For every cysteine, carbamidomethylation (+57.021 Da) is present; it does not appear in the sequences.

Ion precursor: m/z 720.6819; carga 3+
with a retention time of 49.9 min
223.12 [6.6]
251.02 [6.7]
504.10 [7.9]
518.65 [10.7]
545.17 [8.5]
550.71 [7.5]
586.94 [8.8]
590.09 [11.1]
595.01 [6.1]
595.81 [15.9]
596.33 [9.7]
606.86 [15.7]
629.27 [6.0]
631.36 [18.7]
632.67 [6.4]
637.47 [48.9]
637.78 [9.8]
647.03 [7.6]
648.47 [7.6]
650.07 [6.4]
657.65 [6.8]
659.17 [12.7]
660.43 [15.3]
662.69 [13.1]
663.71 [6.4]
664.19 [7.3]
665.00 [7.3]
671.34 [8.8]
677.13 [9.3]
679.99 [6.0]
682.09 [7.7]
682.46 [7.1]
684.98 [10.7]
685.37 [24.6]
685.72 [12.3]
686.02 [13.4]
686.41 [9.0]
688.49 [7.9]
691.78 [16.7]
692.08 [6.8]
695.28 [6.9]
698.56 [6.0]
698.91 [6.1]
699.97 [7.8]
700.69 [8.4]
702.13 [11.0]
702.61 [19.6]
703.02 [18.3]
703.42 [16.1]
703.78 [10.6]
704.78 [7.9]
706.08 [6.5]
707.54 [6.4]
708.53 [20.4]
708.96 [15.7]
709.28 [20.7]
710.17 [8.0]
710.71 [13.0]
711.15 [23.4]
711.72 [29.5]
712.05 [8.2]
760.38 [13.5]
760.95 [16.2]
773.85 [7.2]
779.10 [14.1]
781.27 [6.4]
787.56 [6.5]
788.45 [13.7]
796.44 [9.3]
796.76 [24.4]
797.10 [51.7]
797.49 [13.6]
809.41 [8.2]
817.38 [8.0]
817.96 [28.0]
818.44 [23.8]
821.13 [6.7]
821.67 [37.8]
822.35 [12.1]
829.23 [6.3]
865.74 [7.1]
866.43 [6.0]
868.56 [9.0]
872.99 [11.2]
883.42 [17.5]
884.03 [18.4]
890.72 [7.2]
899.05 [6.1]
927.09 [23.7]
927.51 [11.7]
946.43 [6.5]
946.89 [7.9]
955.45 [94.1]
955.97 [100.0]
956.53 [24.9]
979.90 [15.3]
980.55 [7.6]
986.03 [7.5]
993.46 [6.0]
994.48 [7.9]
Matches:
  SYGSMDSLEPSKLFAEKDR: 99%
Precursor error: +1.6 ppm
Backbone bonds with an ion: 8 of 18
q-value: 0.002
Residues whose order the peaks leave open: S1-Y2, G3-S4, S7-L8, P10-L13, F14-D18
Peak assignments:
955.45: y(17)++
637.47: y(17)+++
817.96: y(14)++
927.09: y(16)++ or b(17)-H2O++
883.42: y(15)++
595.81: y(10)++
660.43: y(11)++
760.38: y(13)++
251.02: b(2)+
223.12: a(2)+
993.46: b(18)++
698.56: b(13)++

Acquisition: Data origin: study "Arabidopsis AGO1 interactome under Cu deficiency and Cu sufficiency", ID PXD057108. This one is from Arabidopsis thaliana. Conditions of this sample: strain: Col-0; material: seedlings; time: 12 days growth; extract: Strep-Tactin affinity purification of TST-AGO1 complexes. Proteins were digested with trypsin. Note that the data were acquired on Orbitrap Fusion with CID fragmentation. Fragments were measured at unit resolution, so match them within 0.5 m/z.